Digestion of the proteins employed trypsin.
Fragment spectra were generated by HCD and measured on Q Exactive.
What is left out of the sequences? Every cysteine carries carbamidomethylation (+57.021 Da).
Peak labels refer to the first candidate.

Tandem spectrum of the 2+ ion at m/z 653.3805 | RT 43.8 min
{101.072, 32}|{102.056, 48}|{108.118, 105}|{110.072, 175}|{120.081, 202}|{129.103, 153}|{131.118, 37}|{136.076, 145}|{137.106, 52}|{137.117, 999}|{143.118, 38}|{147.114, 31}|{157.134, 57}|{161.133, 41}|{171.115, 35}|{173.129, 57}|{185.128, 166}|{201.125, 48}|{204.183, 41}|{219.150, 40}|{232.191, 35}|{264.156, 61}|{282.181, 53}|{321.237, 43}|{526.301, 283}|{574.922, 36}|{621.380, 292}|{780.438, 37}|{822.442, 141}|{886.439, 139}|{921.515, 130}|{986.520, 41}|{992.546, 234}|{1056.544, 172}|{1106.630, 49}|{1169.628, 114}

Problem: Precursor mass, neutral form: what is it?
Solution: 1304.746 Da, which is the difference m/z − 1.00728 multiplied by 2.

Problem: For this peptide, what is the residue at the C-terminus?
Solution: Arginine (R)

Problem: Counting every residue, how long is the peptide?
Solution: The peptide has 11 residues.

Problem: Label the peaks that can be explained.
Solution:
y1 +R(+10): 185.128
y2 +P: 282.181
y4 +PF: 526.301
y7 +NM(ox)V: 886.439
y9 +AV: 1056.544
y10 +L: 1169.628
b3 +K(+8)LA: 321.237
b7: 780.438
y7-CH4SO: 822.442
y8-CH4SO: 921.515
y9-CH4SO: 992.546
b2-H2O: 232.191
imm. F: 120.081

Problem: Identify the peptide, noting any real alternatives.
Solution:
#1 K(+8)LAVNM(ox)VPFPR(+10)	99%

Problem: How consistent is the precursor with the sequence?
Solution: The error is +5.4 ppm, given a calculated m/z of 653.3770.

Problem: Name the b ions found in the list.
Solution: b3 and b7.